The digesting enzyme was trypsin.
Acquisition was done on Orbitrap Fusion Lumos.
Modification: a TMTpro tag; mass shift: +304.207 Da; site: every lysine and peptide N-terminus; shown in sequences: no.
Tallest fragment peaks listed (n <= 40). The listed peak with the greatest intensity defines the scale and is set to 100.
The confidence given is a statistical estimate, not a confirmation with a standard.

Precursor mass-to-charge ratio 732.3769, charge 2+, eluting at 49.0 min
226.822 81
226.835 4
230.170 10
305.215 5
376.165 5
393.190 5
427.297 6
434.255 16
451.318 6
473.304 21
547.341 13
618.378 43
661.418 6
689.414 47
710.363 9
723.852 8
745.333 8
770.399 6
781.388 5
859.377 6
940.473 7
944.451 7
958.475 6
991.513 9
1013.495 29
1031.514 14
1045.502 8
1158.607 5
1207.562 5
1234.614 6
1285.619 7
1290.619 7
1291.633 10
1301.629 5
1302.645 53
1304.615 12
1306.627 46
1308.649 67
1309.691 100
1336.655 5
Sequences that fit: {"NTYSSTLSMR": "90%"}
Chemical formula: C55[13C]7H103N15[15N]2O21S
Precursor mass error: -1.2 ppm
Share of listed intensity explained: 9%
Bonds covered: 7 of 9
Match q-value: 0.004
Order not fixed by the main ion series: S5-T6, M9-R10
Matched peaks: y3 at 393.190; y7 at 781.388; y8 at 944.451; y9 at 1045.502; b4 at 770.399; b6 at 958.475; b8 at 1158.607; y3-NH3 at 376.165; b6-H2O at 940.473; p-NH3^2 at 723.852; whole tag at 305.215